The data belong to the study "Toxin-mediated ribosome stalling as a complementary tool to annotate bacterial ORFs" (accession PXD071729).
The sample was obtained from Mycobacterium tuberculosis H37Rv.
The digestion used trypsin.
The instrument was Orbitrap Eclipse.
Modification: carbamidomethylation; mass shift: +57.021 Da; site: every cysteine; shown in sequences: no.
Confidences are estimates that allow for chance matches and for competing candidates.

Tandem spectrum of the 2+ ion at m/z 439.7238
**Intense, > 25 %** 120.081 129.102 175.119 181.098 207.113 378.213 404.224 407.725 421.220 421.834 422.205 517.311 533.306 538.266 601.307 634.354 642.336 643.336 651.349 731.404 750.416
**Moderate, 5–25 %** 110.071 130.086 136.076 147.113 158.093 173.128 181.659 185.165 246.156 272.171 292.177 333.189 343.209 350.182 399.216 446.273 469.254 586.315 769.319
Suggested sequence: M(+15.99)PTSLSAR [near certain, 99%]
PTMs: oxidation on M1 | Explained intensity: 23% | Taxon: Mycobacterium tuberculosis | Precursor neutral mass: 877.433 Da | Order not shown by the fragments: none
Fragment assignments: 158.09 = y1-NH3, 175.12 = y1, 181.10 = b2-CH4SO, 246.16 = y2, 333.19 = y3, 407.73 = prec-CH4SO++, 446.27 = y4, 533.31 = y5, 634.35 = y6, 731.40 = y7